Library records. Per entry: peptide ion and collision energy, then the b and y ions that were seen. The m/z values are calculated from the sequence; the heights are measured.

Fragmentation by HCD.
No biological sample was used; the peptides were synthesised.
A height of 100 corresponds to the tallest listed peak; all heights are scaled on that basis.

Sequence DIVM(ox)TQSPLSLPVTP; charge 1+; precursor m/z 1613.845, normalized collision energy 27
328.187 6 b3
413.239 30 y4
475.222 25 b4
526.324 4 y5
576.270 17 b5
704.328 32 b6
791.360 100 b7
823.492 41 y8
888.413 9 b8
910.524 10 y9
1001.497 43 b9
1088.529 25 b10
1201.613 48 b11
1498.782 6 b14

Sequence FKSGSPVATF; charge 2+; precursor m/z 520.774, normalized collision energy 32
166.086 100 y1
267.134 78 y2
276.171 18 b2
302.658 22 b6^2
352.192 5 b7^2
363.203 3 b3
387.711 4 b8^2
420.224 3 b4
438.235 6 b9^2
507.256 14 b5
534.292 7 y5
604.309 7 b6
703.377 35 b7
774.414 44 b8
875.462 16 b9
893.473 3 y9

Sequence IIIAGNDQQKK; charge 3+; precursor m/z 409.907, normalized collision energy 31
147.113 39 y1
227.175 41 b2
266.166 2 y4^2
275.208 17 y2
340.259 1 b3
380.701 10 y6^2
403.266 2 y3
409.212 42 y7^2
444.730 100 y8^2
501.272 54 y9^2
531.325 15 y4
557.814 7 y10^2
646.352 13 y5
760.395 8 y6
817.416 61 y7
888.453 76 y8
1001.537 3 y9

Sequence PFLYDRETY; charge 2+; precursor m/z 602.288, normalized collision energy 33
182.081 7 y1
245.128 68 b2
283.129 3 y2
358.213 11 b3
461.227 2 b7^2
511.751 2 b8^2
568.273 18 y4
683.299 20 y5
846.363 68 y6
921.446 2 b7
959.447 100 y7
1022.494 2 b8
1106.515 53 y8

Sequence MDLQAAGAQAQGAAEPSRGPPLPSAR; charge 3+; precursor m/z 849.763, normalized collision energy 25
247.075 12 b2
360.159 11 b3
488.217 13 b4
559.254 16 b5
567.823 10 y11^2
630.292 14 b6
632.344 4 y12^2
667.862 4 y13^2
687.313 3 b7
703.381 2 y14^2
731.892 12 y15^2
758.350 5 b8
795.921 12 y16^2
831.440 20 y17^2
886.409 2 b9
895.469 27 y18^2
930.987 18 y19^2
957.446 2 b10
959.498 100 y20^2
995.017 77 y21^2
1030.535 64 y22^2
1094.565 13 y23^2
1151.107 2 y24^2
1208.620 1 y25^2